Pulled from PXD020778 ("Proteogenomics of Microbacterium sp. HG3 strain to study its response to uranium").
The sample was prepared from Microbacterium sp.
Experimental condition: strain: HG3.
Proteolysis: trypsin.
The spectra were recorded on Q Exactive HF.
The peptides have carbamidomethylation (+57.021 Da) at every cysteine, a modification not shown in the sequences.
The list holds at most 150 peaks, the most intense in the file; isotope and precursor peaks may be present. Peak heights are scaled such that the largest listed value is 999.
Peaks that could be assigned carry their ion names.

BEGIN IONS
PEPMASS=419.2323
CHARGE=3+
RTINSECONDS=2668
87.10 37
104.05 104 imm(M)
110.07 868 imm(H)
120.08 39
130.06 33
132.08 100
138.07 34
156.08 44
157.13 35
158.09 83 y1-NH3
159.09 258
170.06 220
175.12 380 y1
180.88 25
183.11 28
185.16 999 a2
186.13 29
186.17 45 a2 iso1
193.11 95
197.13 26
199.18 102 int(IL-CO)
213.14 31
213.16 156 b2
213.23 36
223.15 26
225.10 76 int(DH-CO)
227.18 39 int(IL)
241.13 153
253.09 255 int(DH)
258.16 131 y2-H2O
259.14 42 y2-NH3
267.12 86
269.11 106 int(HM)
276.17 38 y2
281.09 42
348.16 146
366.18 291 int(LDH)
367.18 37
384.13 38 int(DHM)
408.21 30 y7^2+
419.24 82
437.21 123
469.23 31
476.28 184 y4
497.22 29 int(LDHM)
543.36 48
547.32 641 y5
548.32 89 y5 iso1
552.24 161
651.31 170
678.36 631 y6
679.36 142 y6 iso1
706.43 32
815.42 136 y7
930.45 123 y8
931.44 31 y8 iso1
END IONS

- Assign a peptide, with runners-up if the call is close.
  VILDHMASLTR
Reliability: 99%

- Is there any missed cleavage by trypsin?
  No site was missed.